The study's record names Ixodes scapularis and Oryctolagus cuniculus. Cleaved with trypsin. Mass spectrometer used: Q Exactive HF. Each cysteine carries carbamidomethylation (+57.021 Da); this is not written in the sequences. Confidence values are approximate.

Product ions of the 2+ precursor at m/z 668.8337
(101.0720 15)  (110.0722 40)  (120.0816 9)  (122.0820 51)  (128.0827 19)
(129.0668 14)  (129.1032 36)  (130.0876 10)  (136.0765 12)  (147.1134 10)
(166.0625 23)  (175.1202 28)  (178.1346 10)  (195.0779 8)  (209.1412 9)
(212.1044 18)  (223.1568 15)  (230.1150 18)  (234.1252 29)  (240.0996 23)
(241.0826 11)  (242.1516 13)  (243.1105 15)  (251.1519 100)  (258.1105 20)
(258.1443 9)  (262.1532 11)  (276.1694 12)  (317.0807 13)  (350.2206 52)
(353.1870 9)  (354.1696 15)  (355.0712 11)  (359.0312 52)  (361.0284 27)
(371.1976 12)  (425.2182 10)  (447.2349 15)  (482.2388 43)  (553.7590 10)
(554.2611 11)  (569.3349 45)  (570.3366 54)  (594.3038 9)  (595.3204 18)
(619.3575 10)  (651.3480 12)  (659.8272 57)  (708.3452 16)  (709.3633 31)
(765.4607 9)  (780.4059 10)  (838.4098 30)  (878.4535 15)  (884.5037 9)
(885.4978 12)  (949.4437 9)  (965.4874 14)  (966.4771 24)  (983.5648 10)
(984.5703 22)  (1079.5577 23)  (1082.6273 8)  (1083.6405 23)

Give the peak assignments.
175.1202  y1
262.1532  y2
425.2182  y3
482.2388  y4
595.3204  y5
709.3633  y6
838.4098  y7
966.4771  y8
1079.5577  y9
258.1105  b2
371.1976  b3
949.4437  y8-NH3
240.0996  b2-H2O
241.0826  b2-NH3
353.1870  b3-H2O
354.1696  b3-NH3
101.0720  a1
230.1150  a2
659.8272  parent-H2O 2+
136.0765  imm(Y)

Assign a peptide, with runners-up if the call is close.
QELQENLGYSR
Probability: 99%
Likely interfering peptide: GANQSGINFGNTR [z=2] - b2 129.0668, b3 243.1105, y2 276.1694, y4 447.2349, y5 594.3038, y6 708.3452, y8 878.4535, y9 965.4874